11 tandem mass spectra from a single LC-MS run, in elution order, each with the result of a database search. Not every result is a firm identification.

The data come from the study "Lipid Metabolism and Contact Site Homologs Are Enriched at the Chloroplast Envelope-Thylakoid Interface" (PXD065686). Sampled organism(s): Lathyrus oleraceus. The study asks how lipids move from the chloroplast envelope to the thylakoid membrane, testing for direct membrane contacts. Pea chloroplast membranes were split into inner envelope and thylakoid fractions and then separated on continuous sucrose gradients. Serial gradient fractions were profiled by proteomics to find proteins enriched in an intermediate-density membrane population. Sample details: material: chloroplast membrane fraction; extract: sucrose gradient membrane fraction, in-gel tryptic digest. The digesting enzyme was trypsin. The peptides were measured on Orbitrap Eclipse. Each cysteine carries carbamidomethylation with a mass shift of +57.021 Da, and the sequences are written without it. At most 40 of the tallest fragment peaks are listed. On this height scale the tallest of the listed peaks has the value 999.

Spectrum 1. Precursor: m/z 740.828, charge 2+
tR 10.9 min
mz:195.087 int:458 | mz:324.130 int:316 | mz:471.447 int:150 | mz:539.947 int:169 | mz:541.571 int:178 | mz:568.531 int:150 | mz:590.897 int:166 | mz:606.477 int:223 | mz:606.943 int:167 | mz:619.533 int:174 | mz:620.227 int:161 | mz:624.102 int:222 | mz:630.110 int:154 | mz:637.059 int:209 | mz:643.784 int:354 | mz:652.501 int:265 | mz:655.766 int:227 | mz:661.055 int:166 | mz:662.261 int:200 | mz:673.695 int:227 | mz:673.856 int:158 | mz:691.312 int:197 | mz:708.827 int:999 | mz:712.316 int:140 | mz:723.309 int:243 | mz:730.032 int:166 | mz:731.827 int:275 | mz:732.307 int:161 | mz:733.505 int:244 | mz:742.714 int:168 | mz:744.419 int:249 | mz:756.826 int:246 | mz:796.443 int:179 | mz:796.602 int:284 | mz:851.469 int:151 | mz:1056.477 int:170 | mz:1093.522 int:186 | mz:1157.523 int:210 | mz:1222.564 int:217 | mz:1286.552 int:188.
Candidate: GHETYQM[Oxidation]EGEKR (90%)
Share of listed intensity explained: 40% | Cleavages seen: 4 of 11
Assigned peaks: b2 195.087, b3 324.130, y10(2+) 643.784, prec-CH4SO(2+) 708.827, y11(2+) 712.316, prec-H2O(2+) 731.827, prec-NH3(2+) 732.307, y8 1056.477, y9-CH4SO 1093.522, y9 1157.523, y10-CH4SO 1222.564, y10 1286.552

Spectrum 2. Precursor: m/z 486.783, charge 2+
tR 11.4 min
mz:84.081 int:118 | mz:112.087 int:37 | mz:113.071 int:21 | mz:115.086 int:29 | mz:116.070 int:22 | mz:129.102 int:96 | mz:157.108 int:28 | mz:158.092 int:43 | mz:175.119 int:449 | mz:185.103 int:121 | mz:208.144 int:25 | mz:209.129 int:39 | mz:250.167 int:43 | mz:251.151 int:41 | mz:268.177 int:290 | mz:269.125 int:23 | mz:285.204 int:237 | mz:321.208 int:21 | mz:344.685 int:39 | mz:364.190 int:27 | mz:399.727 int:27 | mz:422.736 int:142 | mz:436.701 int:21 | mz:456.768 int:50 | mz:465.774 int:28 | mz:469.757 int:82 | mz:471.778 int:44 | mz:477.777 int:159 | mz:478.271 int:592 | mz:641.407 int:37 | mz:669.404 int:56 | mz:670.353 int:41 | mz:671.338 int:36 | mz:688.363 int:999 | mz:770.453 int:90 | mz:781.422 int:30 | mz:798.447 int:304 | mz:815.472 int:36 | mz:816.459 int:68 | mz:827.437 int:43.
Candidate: RKEEAIAR (30%); RKEAAELR (25%); other (45%)
Assigned peaks (top candidate): immonium K-NH3 84.081, immonium R-NH3 112.087, y1-H2O 157.108, y1-NH3 158.092, y1 175.119, b2-NH3 268.177, b2 285.204, y6(2+) 344.685, b7(2+) 399.727, prec-H2O(2+) 477.777, prec-NH3(2+) 478.271, y6-H2O 670.353, y6-NH3 671.338, y6 688.363, a7 770.453, b7-NH3 781.422, b7 798.447, y7 816.459

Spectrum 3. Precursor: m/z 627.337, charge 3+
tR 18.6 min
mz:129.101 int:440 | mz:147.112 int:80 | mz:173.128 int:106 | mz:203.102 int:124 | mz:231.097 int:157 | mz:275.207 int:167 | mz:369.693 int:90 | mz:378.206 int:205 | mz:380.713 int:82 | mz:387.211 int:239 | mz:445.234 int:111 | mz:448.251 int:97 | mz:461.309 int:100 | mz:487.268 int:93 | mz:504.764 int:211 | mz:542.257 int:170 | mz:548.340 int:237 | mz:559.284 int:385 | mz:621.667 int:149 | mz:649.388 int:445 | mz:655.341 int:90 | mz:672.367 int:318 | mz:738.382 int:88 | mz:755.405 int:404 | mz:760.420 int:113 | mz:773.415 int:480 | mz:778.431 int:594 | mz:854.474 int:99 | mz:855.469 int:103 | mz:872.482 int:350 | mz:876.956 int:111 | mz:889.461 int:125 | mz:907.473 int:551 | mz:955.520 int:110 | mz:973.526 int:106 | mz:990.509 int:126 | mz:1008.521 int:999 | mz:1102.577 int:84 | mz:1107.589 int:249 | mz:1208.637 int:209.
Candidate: KTSNQLTVTEETSSVKK (99%)
Share of listed intensity explained: 93% | Cleavages seen: 11 of 16
Assigned peaks: y1-H2O 129.101, y1 147.112, int(TE-CO) 203.102, int(TE) 231.097, y2 275.207, b7-H2O(2+) 378.206, y7-H2O(2+) 380.713, b7(2+) 387.211, y8-H2O(2+) 445.234, y4 461.309, b9(2+) 487.268, y9(2+) 504.764, b5-NH3 542.257, y5 548.340, b5 559.284, prec-NH3(3+) 621.667, y6 649.388, b6-NH3 655.341, b6 672.367, b7-H2O 755.405, y7-H2O 760.420, b7 773.415, y7 778.431, b8-H2O 854.474, b8 872.482, y8-H2O 889.461, y8 907.473, b9-H2O 955.520, b9 973.526, y9-H2O 990.509, y9 1008.521, b10 1102.577, y10 1107.589, y11 1208.637

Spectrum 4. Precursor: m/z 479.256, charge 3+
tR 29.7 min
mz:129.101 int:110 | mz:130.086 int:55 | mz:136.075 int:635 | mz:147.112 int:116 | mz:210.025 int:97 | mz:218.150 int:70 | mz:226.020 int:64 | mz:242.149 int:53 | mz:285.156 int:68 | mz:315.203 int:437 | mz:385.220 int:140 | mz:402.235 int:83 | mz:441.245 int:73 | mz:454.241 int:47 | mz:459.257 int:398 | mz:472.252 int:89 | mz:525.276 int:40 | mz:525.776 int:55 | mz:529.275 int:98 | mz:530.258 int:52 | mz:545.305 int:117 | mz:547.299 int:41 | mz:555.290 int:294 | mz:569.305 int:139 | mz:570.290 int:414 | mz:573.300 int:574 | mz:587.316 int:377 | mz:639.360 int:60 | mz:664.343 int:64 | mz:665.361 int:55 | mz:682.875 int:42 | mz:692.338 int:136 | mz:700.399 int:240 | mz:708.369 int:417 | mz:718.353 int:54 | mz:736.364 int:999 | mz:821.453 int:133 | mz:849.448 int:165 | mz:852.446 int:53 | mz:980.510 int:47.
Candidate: RIDSTYLQGSPAK (99%)
Share of listed intensity explained: 87% | Cleavages seen: 10 of 12
Assigned peaks: y1-H2O 129.101, y1-NH3 130.086, immonium Y 136.075, y1 147.112, y2 218.150, int(LQ) 242.149, y6-H2O(2+) 285.156, y3 315.203, b3 385.220, y4 402.235, y5-H2O 441.245, b4-H2O 454.241, y5 459.257, b4 472.252, a5 545.305, b5-H2O 555.290, y6-H2O 569.305, y6-NH3 570.290, b5 573.300, y6 587.316, y7 700.399, a6 708.369, b6-H2O 718.353, b6 736.364, a7 821.453, b7 849.448

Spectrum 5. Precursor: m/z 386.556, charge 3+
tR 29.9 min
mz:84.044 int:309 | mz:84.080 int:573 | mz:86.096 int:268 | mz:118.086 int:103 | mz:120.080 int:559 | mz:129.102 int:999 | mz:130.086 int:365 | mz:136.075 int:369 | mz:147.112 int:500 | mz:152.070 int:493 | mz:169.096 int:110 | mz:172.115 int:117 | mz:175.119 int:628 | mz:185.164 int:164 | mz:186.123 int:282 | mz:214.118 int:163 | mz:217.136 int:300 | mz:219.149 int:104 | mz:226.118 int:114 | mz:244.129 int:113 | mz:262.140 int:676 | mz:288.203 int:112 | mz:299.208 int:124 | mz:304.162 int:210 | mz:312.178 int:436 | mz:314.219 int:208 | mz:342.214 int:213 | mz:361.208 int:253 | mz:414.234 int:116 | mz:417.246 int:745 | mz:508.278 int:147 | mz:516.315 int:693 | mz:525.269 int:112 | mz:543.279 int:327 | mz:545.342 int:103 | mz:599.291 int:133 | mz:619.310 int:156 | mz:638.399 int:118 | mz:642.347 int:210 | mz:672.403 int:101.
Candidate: KAVDEVVLER (99%)
Share of listed intensity explained: 36% | Cleavages seen: 7 of 9
Assigned peaks: immonium E-H2O 84.044, immonium K-NH3 84.080, immonium L/I 86.096, y1 175.119, b3 299.208, y2 304.162, b4 414.234, y3 417.246, y4 516.315, b5-H2O 525.269, b5 543.279, b6 642.347

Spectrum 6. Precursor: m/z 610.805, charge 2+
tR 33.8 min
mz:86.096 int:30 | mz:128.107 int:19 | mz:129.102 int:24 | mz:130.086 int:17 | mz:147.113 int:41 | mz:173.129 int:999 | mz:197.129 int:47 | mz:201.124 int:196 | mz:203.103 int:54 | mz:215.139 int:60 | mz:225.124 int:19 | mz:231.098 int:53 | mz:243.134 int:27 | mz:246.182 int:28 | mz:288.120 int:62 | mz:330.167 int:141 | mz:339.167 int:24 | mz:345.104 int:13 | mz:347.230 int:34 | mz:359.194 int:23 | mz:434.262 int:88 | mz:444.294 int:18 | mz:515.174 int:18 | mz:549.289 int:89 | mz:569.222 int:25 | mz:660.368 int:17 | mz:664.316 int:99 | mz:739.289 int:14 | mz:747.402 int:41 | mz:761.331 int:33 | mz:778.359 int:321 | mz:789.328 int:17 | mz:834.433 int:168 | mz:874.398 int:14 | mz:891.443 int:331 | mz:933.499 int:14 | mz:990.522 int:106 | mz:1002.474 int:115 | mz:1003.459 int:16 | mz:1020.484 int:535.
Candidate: SIELNDDSTVK (99%)
Share of listed intensity explained: 82% | Cleavages seen: 9 of 10
Assigned peaks: immonium L/I 86.096, y1-H2O 129.102, y1-NH3 130.086, y1 147.113, a2 173.129, b2 201.124, int(IE-CO) 215.139, int(IE-H2O) 225.124, int(IE) 243.134, y2 246.182, b3 330.167, int(NDD) 345.104, y3 347.230, y4 434.262, y5 549.289, y6 664.316, y7-NH3 761.331, y7 778.359, y8 891.443, y9-H2O 1002.474, y9-NH3 1003.459, y9 1020.484

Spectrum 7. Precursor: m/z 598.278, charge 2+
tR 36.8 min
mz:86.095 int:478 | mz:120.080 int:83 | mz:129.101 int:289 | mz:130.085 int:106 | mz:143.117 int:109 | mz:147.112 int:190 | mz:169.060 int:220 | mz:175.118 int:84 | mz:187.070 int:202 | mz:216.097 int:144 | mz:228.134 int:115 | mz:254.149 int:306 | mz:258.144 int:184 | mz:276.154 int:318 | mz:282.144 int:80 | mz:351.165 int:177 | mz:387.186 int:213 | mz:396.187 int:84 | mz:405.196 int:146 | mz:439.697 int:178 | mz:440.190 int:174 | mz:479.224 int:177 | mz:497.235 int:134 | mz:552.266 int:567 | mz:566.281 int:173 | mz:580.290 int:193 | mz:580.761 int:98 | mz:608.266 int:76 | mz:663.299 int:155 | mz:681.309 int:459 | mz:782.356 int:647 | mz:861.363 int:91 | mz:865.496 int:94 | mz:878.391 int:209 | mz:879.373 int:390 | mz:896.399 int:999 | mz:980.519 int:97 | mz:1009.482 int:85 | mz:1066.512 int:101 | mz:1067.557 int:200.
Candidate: EGINTEFEEK (99%)
Share of listed intensity explained: 79% | Cleavages seen: 9 of 9
Assigned peaks: immonium L/I 86.095, immonium F 120.080, y1-H2O 129.101, y1-NH3 130.085, y1 147.112, b2-H2O 169.060, b2 187.070, int(NT) 216.097, int(IN) 228.134, y2-H2O 258.144, y2 276.154, b3-H2O 282.144, y3-H2O 387.186, b4-H2O 396.187, y3 405.196, y7-H2O(2+) 439.697, y7-NH3(2+) 440.190, b5-H2O 497.235, y4 552.266, y5-H2O 663.299, y5 681.309, y6 782.356, y7-H2O 878.391, y7-NH3 879.373, y7 896.399, y8 1009.482, y9 1066.512

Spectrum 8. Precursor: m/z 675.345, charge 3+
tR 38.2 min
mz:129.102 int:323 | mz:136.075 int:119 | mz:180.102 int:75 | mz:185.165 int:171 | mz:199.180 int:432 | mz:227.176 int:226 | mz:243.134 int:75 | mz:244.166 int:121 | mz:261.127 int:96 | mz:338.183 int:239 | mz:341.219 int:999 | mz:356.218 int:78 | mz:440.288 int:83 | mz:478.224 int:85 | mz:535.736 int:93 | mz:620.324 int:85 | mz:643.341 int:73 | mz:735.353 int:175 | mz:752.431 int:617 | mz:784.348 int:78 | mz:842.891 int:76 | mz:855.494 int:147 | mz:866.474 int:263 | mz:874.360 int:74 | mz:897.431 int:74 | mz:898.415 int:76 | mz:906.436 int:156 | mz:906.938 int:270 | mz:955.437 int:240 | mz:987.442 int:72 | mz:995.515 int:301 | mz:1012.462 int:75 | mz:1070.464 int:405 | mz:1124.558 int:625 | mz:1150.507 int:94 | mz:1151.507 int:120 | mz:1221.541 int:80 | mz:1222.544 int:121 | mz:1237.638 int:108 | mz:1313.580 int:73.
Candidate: IVKDAIASGVDGYDDETKK (90%)
Share of listed intensity explained: 32% | Cleavages seen: 8 of 18
Assigned peaks: y1-H2O 129.102, immonium Y 136.075, a2 185.165, y8(2+) 478.224, y9(2+) 535.736, y5 620.324, y6 735.353, b9 855.494, y17-H2O(2+) 897.431, y7 898.415, y17(2+) 906.436, y17(2+)+i 906.938, y8 955.437, y9 1070.464, y12 1313.580

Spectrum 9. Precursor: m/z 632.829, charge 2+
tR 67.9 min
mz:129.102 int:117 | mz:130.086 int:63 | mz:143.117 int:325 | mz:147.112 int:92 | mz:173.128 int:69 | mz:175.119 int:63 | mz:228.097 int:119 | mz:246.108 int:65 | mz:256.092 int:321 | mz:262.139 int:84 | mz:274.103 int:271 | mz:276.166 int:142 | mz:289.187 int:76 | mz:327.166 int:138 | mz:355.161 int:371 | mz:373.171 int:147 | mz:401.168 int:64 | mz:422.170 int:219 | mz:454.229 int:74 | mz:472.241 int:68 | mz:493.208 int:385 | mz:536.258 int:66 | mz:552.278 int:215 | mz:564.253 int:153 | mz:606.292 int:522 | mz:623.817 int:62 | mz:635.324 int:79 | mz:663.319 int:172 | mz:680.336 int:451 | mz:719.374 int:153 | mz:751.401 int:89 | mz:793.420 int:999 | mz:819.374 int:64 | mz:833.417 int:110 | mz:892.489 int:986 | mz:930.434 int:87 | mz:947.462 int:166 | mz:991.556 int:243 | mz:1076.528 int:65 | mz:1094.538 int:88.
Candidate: DGTVVLQFETR (99%)
Share of listed intensity explained: 55% | Cleavages seen: 7 of 10
Assigned peaks: y1 175.119, a3 246.108, b3-H2O 256.092, b3 274.103, y2 276.166, b4-H2O 355.161, b4 373.171, b5-H2O 454.229, b5 472.241, y4 552.278, y5 680.336, y6 793.420, y7 892.489, y8 991.556

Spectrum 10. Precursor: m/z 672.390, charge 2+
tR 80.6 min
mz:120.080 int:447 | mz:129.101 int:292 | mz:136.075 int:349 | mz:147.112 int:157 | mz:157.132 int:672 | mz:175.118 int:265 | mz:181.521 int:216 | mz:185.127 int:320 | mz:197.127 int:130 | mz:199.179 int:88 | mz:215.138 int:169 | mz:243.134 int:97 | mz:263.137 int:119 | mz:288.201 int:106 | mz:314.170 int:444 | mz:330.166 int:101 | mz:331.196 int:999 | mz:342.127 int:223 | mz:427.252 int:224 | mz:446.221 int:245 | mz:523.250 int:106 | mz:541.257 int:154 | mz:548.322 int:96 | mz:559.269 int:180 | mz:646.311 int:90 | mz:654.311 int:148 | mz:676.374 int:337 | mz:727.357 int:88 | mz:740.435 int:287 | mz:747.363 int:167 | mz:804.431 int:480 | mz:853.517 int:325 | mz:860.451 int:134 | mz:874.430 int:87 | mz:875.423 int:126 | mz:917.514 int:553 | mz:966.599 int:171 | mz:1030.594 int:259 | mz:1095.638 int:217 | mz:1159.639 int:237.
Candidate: AIEILQQM[Oxidation]LLR (99%)
Share of listed intensity explained: 53% | Cleavages seen: 8 of 10
Assigned peaks: a2 157.132, y1 175.118, b2 185.127, int(IE-CO) 215.138, int(IE) 243.134, y2 288.201, b3 314.170, b4 427.252, y4 548.322, y5 676.374, y6-CH4SO 740.435, y6 804.431, y7-CH4SO 853.517, y7 917.514, y8-CH4SO 966.599, y8 1030.594, y9-CH4SO 1095.638, y9 1159.639

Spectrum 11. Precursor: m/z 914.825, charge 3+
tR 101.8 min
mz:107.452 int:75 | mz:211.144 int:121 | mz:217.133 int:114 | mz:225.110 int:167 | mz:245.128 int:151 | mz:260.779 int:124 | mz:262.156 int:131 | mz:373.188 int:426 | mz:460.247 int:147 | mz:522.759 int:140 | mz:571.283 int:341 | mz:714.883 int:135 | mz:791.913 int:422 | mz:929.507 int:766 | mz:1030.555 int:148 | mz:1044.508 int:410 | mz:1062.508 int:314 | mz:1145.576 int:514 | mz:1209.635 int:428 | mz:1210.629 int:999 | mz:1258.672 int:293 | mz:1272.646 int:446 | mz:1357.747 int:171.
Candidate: LPVNSFTDSTPLIVIDTPSSVVQQGK (90%)
Share of listed intensity explained: 48% | Cleavages seen: 9 of 25
Assigned peaks: b2 211.144, y4 460.247, y9 929.507, y10 1030.555, b10-H2O 1044.508, b10 1062.508, y11 1145.576, y12 1258.672, b12 1272.646, y13 1357.747